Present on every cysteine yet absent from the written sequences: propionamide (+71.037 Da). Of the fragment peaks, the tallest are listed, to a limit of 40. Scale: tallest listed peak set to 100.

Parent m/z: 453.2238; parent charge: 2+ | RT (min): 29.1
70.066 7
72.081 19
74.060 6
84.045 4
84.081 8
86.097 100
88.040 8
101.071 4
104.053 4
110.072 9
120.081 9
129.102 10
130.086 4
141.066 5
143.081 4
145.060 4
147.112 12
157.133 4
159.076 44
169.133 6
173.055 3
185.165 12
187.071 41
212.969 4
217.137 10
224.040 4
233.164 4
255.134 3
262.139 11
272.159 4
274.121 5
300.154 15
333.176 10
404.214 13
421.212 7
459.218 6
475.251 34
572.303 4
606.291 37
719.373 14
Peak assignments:
147.112  y1
262.139  y2
333.176  y3
404.214  y4
475.251  y5
606.291  y6
719.373  y7
187.071  b2
300.154  b3
129.102  y1-H2O
130.086  y1-NH3
88.040  a1
159.076  a2
272.159  a3
143.081  int AA
274.121  int MAA
84.081  Imm-K-NH3
86.097  Imm-L/I
104.053  Imm-M
Proposed peptide: DALMAAADK
Estimated probability: 99%
Modifications: none
Precursor error: +0.7 ppm
Cleavages seen: 7 of 8
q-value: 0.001
Protein match: Kynurenine/alpha-aminoadipate aminotransferase, mitochondrial (AADAT, Q5E9N4)
Position in protein: 331-339
Protein's organism: Bos taurus
Precursor neutral mass: 904.433 Da
Residues whose order the peaks leave open: D1-A2

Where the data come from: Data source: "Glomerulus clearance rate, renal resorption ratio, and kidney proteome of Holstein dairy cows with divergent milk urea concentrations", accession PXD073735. Organism: Bos taurus. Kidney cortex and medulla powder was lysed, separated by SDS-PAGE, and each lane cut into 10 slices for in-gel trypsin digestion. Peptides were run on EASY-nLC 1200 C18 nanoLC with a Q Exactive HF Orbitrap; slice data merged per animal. Sample conditions: strain: German Holstein; material: kidney cortex and medulla; medium: total mixed ration, 15% crude protein. Enzyme used for proteolysis: trypsin. The instrument was Q Exactive HF.